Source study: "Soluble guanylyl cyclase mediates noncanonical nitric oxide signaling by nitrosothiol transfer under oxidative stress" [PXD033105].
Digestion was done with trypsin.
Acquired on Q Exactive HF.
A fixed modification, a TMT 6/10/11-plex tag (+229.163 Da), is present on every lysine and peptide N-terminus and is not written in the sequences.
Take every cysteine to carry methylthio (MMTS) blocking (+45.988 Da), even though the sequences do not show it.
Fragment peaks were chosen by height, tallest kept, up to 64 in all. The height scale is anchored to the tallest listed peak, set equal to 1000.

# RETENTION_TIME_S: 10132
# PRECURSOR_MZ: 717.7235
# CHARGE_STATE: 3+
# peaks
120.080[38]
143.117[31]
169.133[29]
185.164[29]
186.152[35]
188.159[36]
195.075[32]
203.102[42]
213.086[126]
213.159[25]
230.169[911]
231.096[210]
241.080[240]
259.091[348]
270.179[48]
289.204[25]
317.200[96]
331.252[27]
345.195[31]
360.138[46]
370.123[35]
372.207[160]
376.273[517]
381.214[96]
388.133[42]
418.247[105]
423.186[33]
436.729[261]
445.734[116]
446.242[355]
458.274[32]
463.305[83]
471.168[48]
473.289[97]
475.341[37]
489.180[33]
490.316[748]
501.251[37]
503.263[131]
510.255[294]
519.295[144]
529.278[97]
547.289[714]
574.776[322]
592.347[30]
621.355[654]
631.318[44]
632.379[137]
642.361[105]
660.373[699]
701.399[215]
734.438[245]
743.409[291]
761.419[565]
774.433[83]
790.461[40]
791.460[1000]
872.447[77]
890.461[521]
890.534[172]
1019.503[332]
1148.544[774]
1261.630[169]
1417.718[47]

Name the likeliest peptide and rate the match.
SETITEEELVGLMNK, 99%

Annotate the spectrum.
185.164 internal LV-CO, 203.102 internal ET-CO, 213.086 internal ET-H2O, 213.159 internal LV, 230.169 tag ion, 231.096 internal ET, 241.080 internal EE-H2O, 259.091 internal EE, 270.179 internal LVG, 289.204 a1, 317.200 b1, 360.138 internal TEE, 370.123 internal EEE-H2O, 376.273 y1, 388.133 internal EEE, 418.247 a2, 446.242 b2, 473.289 y2-NH3, 489.180 internal TEEE, 490.316 y2, 519.295 a3, 529.278 b3-H2O, 547.289 b3, 621.355 y3, 632.379 a4, 642.361 b4-H2O, 660.373 b4, 734.438 y4, 743.409 b5-H2O, 761.419 b5, 774.433 y5-NH3, 791.460 y5, 872.447 b6-H2O, 890.461 b6, 890.534 y6, 1019.503 b7, 1148.544 b8, 1261.630 b9, 1417.718 b11

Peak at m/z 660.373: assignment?
What appears at m/z 660.373 is b4, namely the first 4 residues (SETI), charge 1+.

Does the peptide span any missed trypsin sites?
No.